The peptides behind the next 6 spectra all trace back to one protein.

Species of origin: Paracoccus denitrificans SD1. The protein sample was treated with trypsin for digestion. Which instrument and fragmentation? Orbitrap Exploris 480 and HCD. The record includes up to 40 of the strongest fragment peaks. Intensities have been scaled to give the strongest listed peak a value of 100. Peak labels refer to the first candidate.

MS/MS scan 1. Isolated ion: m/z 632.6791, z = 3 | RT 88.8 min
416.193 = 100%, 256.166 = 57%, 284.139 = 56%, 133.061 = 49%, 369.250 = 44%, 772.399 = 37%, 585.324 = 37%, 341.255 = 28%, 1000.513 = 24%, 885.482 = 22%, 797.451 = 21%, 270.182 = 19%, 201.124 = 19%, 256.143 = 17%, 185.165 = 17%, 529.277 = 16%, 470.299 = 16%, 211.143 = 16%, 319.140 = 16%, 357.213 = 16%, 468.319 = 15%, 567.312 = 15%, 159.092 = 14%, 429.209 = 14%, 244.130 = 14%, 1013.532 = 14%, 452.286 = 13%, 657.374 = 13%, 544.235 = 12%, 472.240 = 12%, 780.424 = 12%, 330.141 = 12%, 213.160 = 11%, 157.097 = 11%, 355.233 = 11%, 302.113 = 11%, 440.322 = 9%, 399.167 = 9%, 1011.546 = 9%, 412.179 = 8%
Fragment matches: {"y1": 133.061, "b2": 157.097, "imm. W": 159.092, "int. VI-CO": 185.165, "int. VT": 201.124, "int. LP": 211.143, "int. VI": 213.160, "int. DK": 244.130, "int. PW-CO": 256.143, "b3": 256.166, "int. GVI": 270.182, "int. PW": 284.139, "y2-NH3": 302.113, "y2": 319.140, "int. TGGN": 330.141, "a4": 341.255, "int. LDK": 357.213, "b4": 369.250, "y3-NH3": 399.167, "y3": 416.193, "a5": 440.322, "b5": 468.319, "int. LDKL": 470.299, "int. DLDK": 472.240, "y4": 529.277, "y5": 657.374, "y6": 772.399, "b9-NH3": 780.424, "b9": 797.451, "y7": 885.482, "y8": 1000.513, "b11": 1011.546}
Peptide: VGVIVTGGNVDLDKLPWN
How sure: confident, 99%

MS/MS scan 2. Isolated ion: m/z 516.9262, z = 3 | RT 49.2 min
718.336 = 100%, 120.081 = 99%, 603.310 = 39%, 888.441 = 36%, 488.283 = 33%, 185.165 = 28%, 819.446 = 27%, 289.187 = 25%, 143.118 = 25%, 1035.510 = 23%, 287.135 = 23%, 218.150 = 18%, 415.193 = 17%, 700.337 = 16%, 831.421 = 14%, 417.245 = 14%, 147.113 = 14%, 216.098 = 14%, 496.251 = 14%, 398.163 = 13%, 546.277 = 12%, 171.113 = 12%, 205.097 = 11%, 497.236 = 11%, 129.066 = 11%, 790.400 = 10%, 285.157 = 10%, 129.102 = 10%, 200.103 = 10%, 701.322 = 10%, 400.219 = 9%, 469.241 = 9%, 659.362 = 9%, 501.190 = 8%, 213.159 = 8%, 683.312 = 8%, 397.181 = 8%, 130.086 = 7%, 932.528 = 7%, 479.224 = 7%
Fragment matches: {"imm. F": 120.081, "b2": 129.066, "y1-H2O": 129.102, "y1-NH3": 130.086, "int. AV-CO": 143.118, "y1": 147.113, "int. AV": 171.113, "int. AQ": 200.103, "int. FG": 205.097, "int. TN": 216.098, "y2": 218.150, "int. NAV": 285.157, "int. ATN": 287.135, "y3": 289.187, "b5-H2O": 397.181, "b5-NH3": 398.163, "y4-NH3": 400.219, "b5": 415.193, "y4": 417.245, "y5": 488.283, "b6-H2O": 496.251, "b6-NH3": 497.236, "y6": 603.310, "b8-H2O": 700.337, "b8-NH3": 701.322, "y7": 718.336, "y9": 888.441, "y10": 1035.510}
Peptide: GATNAVFGLDDAQAAK
How sure: confident, 99%

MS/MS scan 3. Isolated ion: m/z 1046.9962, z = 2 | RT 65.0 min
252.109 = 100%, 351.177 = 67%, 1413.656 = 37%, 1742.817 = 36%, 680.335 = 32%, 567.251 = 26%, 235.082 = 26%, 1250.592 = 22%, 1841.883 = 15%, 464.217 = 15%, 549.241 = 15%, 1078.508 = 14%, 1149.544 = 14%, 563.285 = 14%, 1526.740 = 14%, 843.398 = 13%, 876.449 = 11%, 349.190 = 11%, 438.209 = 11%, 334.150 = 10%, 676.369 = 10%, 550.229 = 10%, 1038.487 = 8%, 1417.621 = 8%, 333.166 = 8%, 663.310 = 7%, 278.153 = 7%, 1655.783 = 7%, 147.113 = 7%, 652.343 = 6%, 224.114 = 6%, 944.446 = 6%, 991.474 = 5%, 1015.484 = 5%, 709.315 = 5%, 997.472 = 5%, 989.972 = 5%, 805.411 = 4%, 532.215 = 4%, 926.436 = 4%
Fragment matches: {"y1": 147.113, "a2": 224.114, "b2-NH3": 235.082, "b2": 252.109, "y2": 278.153, "b3-H2O": 333.166, "b3-NH3": 334.150, "y3": 349.190, "b3": 351.177, "b4": 438.209, "y4": 464.217, "b5-H2O": 549.241, "b5-NH3": 550.229, "y5": 563.285, "b5": 567.251, "a6": 652.343, "b6-NH3": 663.310, "y6": 676.369, "b6": 680.335, "b13²⁺": 709.315, "y7": 805.411, "b7": 843.398, "y8": 876.449, "b8-H2O": 926.436, "b8": 944.446, "y18²⁺": 989.972, "y9": 991.474, "b9-H2O": 997.472, "b9": 1015.484, "precursor-NH3²⁺": 1038.487, "y10": 1078.508, "y11": 1149.544, "y12": 1250.592, "y13": 1413.656, "b13": 1417.621, "y14": 1526.740, "y15": 1655.783, "y16": 1742.817, "y17": 1841.883}
Peptide: NHVSEIYTASDAEIVDAMK
How sure: confident, 99%

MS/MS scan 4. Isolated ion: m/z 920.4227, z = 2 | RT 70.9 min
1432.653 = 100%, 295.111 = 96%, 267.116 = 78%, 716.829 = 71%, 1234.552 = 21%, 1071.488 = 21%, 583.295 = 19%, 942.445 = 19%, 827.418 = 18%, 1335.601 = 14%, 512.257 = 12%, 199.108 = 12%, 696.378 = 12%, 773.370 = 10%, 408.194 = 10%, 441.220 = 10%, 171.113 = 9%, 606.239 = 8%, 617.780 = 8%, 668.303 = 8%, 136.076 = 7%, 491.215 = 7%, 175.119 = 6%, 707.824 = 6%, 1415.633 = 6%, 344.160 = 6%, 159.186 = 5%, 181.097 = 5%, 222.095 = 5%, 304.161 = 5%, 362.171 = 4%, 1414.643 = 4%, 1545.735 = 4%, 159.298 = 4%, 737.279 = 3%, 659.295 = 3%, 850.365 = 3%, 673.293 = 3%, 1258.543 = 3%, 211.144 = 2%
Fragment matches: {"imm. Y": 136.076, "int. PT-CO": 171.113, "y1": 175.119, "int. PT-H2O": 181.097, "int. PT": 199.108, "int. IP": 211.144, "a2": 267.116, "b2": 295.111, "y2": 304.161, "int. PTY-H2O": 344.160, "int. PTY": 362.171, "b3": 408.194, "y3": 441.220, "int. PTYE": 491.215, "y4": 512.257, "y5": 583.295, "int. PTYED": 606.239, "y10²⁺": 617.780, "y11-H2O²⁺": 659.295, "y11²⁺": 668.303, "y6": 696.378, "y12-H2O²⁺": 707.824, "y12²⁺": 716.829, "int. PTYEDM": 737.279, "y13²⁺": 773.370, "y7": 827.418, "y8": 942.445, "y9": 1071.488, "y10": 1234.552, "y11": 1335.601, "y12-H2O": 1414.643, "y12-NH3": 1415.633, "y12": 1432.653, "y13": 1545.735}
Peptide: MYIPTYEDMLAAHER
How sure: confident, 99%

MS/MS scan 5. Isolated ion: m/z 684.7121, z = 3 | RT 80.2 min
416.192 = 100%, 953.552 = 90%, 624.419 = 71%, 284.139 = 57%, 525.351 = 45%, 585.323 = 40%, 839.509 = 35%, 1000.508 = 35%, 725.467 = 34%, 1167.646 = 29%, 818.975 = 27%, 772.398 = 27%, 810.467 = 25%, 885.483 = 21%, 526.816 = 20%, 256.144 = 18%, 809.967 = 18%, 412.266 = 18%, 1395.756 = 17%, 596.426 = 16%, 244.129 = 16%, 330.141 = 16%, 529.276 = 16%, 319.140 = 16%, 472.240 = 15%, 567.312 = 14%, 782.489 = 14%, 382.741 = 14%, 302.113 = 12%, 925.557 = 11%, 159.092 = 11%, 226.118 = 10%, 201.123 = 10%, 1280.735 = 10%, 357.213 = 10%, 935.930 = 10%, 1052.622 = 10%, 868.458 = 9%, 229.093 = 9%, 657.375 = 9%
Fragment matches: {"imm. W": 159.092, "int. VT": 201.123, "int. GGN": 229.093, "int. DK": 244.129, "int. PW-CO": 256.144, "int. PW": 284.139, "y2-NH3": 302.113, "y2": 319.140, "int. TGGN": 330.141, "int. LDK": 357.213, "b8-H2O²⁺": 382.741, "b4": 412.266, "y3": 416.192, "int. DLDK": 472.240, "b5": 525.351, "b11²⁺": 526.816, "y4": 529.276, "a6": 596.426, "b6": 624.419, "y5": 657.375, "b7": 725.467, "y6": 772.398, "b8": 782.489, "b16-H2O²⁺": 809.967, "b16-H2O²⁺ M+1": 810.467, "b16²⁺": 818.975, "b9": 839.509, "y7-NH3": 868.458, "y7": 885.483, "a10": 925.557, "b10": 953.552, "y8": 1000.508, "b11": 1052.622, "b12": 1167.646, "b13": 1280.735, "b14": 1395.756}
Peptide: RVGVIVTGGNVDLDKLPWN
How sure: confident, 99%

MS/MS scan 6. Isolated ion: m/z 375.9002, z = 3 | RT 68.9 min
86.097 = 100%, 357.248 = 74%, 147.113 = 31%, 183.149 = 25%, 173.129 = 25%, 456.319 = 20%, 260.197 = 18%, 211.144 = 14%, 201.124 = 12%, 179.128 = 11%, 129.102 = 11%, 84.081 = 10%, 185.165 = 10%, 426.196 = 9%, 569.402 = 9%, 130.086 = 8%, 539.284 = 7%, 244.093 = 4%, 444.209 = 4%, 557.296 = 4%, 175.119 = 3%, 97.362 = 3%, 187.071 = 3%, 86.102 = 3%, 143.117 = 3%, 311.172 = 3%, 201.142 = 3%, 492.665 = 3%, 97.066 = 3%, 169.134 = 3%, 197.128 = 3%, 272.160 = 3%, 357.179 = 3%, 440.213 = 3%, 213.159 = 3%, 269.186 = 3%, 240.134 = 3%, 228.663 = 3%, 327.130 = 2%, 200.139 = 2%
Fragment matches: {"imm. K-NH3": 84.081, "imm. L/I": 86.097, "y1-H2O": 129.102, "y1-NH3": 130.086, "y1": 147.113, "int. VP-CO": 169.134, "a2": 173.129, "y3²⁺": 179.128, "int. PL-CO": 183.149, "int. LV-CO": 185.165, "int. AD": 187.071, "int. VP": 197.128, "b2": 201.124, "int. PL": 211.144, "int. LV": 213.159, "y4²⁺": 228.663, "int. ADG": 244.093, "y2": 260.197, "b3": 272.160, "int. ADGL": 357.179, "y3": 357.248, "b5-H2O": 426.196, "b5": 444.209, "y4": 456.319, "b6-H2O": 539.284, "b6": 557.296, "y5": 569.402}
Peptide: TVADGLLVPLK
How sure: confident, 99%

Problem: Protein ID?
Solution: beta-hydroxyaspartate dehydratase (bhcB, A1B8Z2).

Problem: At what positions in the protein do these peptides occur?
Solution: MYIPTYEDMLAAHER (1-15), GATNAVFGLDDAQAAK (56-71), TVADGLLVPLK (228-238), NHVSEIYTASDAEIVDAMK (247-265), RVGVIVTGGNVDLDKLPWN (297-315), VGVIVTGGNVDLDKLPWN (298-315).

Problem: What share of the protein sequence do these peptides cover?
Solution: 25% coverage, from 80 of 315 residues.